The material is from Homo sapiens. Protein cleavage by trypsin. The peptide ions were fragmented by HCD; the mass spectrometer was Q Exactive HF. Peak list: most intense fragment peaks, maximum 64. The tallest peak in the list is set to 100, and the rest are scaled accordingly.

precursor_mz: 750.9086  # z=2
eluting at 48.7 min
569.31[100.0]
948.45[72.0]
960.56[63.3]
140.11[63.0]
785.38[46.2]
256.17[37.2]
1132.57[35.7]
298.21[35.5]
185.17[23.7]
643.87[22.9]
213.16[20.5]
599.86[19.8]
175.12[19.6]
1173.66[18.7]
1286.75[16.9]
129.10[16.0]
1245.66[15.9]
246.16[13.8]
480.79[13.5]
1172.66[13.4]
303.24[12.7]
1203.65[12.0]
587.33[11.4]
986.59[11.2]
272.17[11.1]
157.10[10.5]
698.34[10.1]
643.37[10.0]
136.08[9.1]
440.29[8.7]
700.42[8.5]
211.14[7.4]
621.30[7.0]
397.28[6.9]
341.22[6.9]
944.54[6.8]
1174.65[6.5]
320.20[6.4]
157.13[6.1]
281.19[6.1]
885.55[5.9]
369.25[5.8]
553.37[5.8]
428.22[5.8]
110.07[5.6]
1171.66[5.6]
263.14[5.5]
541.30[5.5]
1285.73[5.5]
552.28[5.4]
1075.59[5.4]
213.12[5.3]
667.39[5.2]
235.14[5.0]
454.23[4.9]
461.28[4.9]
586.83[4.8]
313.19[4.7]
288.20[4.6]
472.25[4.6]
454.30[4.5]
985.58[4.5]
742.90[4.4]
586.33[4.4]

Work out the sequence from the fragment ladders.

Precursor m/z 750.9086, charge 2+, neutral mass 1499.803 Da.

y ions in order from the C-terminus, measured from water plus a proton (19.018):
y1 175.12: +156.10 = R
y2 246.16: +71.04 = A
y4 472.25: +226.09 = a gap that may be E + P (this step gives no order)
y5 569.31: +97.06 = P
y6 698.34: +129.03 = E
y7 785.38: +87.04 = S
y8 948.45: +163.07 = Y
y ion 1132.57: +184.12 = a gap that may be A + L/I (this step gives no order)
y ion 1245.66: +113.09 = L/I
From the final y ion to the whole peptide (MH+): 255.15 = a gap that may be R + V (this step gives no order)

The b-ion series, read from the N-terminus, with a start of 1.007 (one proton):
b ion 157.10: +156.09 = a gap that may be R, or G + V (this step gives no order)
b ion 256.17: +99.07 = V
b ion 369.25: +113.08 = L/I
b ion 553.37: +184.12 = a gap that may be A + L/I (this step gives no order)

These singly charged ions give only part of the sequence: [156.09 Da]VL[184.12 Da]YSEP[226.09 Da]AR. L stands for leucine or isoleucine, which have the same mass.

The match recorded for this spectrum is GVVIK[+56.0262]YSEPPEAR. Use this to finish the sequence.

GV weighs 156.090, for the gap of 156.09.
K[+56.0262] weighs 184.121, for the gap of 184.12.
PE weighs 226.095, for the gap of 226.09.
Total: 1499.798 Da calculated, 1499.803 Da from the precursor.

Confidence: 90%
Peak identities:
* 129.10 = a2
* 136.08 = Imm-Y
* 157.10 = b2
* 175.12 = y1
* 185.17 = int(VI-28)
* 213.16 = int(VI)
* 246.16 = y2
* 256.17 = b3
* 298.21 = int(IK[+56.0262])
* 369.25 = b4
* 397.28 = int(VIK[+56.0262])
* 461.28 = int(IK[+56.0262]Y)
* 472.25 = y4
* 552.28 = y5-17
* 553.37 = b5
* 569.31 = y5
* 698.34 = y6
* 785.38 = y7
* 948.45 = y8
* 1132.57 = y9
* 1245.66 = y10